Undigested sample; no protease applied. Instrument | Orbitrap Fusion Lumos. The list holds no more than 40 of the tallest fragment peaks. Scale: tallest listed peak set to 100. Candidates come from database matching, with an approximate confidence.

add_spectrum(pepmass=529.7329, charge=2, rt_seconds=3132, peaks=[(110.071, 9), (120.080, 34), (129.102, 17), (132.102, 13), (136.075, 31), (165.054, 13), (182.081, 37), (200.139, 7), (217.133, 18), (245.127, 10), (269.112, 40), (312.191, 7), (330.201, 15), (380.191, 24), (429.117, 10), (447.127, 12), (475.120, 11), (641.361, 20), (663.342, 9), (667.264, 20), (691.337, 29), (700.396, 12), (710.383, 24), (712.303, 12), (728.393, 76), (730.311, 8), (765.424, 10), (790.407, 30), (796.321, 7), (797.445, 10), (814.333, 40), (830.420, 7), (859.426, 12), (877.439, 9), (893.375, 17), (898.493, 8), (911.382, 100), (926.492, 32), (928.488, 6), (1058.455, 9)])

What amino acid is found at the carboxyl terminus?
The residue is tyrosine (Y).

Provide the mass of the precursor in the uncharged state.
That works out to 1057.451 Da: (m/z − 1.00728) × 2.

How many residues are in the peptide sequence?
A total of 9 residues.

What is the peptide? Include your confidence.
FPFSSHSSY
Estimated probability: 0.99

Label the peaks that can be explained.
imm H (110.071) | imm F (120.080) | imm Y (136.075) | y1 (182.081) | a2 (217.133) | b2 (245.127) | y2 (269.112) | y6 (667.264) | y7-H2O (796.321) | y7 (814.333) | y8-H2O (893.375) | y8 (911.382) | precursor (1058.455)

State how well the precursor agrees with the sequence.
+0.7 ppm, based on a calculated m/z of 529.7325.

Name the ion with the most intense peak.
m/z 911.382: y8, the last 8 residues (PFSSHSSY), charge 1+.

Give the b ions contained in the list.
b2.